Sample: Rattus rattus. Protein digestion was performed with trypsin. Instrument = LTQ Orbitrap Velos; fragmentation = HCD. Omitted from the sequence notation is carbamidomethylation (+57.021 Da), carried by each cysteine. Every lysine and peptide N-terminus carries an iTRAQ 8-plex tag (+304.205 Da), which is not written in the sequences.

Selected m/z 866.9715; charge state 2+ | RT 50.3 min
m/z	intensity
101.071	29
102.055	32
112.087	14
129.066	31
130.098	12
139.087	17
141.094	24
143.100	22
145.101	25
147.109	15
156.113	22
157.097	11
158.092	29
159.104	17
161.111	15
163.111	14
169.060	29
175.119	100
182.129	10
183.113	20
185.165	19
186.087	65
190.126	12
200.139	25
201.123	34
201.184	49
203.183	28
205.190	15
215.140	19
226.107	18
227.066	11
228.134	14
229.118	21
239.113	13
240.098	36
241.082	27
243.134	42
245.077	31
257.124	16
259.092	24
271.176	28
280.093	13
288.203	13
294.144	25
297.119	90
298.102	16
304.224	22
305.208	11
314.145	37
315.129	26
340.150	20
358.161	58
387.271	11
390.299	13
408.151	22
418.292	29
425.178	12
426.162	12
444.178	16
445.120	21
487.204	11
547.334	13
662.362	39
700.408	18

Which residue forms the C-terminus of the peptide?
Arginine, symbol R.

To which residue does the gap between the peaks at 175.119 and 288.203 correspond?
The difference is 113.084, which corresponds to leucine or isoleucine (L/I), residue mass 113.084.

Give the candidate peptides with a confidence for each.
IEDLEEGQQVIR
Confidence in the match: near certain
Other possibilities: none close

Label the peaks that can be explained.
y1 = 175.119; y2 = 288.203; y3 = 387.271; y6 = 700.408; b1 = 418.292; b2 = 547.334; b3 = 662.362; y1-NH3 = 158.092; y2-NH3 = 271.176; a1 = 390.299; imm Q = 101.071; imm E = 102.055; imm R-NH3 = 112.087; intact tag = 305.208